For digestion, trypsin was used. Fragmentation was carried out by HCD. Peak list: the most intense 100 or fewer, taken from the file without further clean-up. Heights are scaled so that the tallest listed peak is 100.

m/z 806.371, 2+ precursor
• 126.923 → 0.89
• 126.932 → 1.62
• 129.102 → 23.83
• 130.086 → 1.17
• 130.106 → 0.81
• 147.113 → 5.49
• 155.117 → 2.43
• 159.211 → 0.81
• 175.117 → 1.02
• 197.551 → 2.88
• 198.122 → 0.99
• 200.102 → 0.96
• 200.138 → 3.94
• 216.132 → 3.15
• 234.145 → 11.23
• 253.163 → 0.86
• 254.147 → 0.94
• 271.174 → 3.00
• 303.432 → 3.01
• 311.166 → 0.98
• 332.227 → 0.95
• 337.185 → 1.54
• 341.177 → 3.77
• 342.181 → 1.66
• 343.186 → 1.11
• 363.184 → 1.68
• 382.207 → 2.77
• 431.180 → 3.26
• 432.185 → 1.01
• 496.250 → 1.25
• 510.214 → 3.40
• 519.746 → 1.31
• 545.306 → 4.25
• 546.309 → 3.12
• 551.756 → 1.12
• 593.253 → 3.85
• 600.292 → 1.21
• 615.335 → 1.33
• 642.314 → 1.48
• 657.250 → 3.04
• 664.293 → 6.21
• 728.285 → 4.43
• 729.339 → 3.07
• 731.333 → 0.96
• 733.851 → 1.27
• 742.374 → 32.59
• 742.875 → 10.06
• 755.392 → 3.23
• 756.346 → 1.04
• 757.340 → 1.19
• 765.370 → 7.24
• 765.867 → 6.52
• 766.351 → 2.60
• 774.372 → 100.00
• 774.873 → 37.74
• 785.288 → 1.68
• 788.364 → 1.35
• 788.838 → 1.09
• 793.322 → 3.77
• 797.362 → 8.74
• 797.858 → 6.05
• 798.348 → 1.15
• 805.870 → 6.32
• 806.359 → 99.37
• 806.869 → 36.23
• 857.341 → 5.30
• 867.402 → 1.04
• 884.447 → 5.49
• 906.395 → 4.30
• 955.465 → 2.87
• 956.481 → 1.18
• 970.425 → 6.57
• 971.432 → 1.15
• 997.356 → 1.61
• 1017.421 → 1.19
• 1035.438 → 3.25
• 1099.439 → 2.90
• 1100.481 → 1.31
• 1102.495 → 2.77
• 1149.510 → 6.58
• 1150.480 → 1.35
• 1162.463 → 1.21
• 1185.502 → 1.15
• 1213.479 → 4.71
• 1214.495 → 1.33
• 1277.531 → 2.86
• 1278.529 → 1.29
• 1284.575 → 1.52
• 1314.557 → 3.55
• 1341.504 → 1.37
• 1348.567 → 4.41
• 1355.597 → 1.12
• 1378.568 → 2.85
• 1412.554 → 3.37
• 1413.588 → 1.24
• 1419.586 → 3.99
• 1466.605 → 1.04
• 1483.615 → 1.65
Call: KAAQNELEAM[Oxidation]M[Oxidation]ESK (99%)
Modifications: oxidation on M10 and oxidation on M11
Elemental formula: C64H110N18O26S2
Monoisotopic mass: 1610.7280 Da
Explained intensity: 41%
Bonds covered: 13 of 13
Order not shown by the fragments: none
Peaks accounted for:
147.11	y1 +K
234.15	y2 +S
363.18	y3 +E
510.21	y4 +M[Oxidation]
657.25	y5 +M[Oxidation]
728.29	y6 +A
857.34	y7 +E
970.43	y8 +L
1099.44	y9 +E
1213.48	y10 +N
1483.62	y13 +AAQ
200.14	b2 +KA
271.17	b3 +A
642.31	b6 +QNE
755.39	b7 +L
884.45	b8 +E
955.47	b9 +A
1102.50	b10 +M[Oxidation]
551.76	b10++
1378.57	b12 +M[Oxidation]E
129.10	y1-H2O
130.09	y1-NH3
216.13	y2-H2O
593.25	y5-CH4SO
664.29	y6-CH4SO
1466.61	y13-NH3
253.16	b3-H2O
254.15	b3-NH3
382.21	b4-NH3
496.25	b5-NH3
867.40	b8-NH3
797.36	parent-H2O++
806.36	parent++
130.11	y1-H2O isotope
797.86	parent-H2O++ isotope
971.43	y8 isotope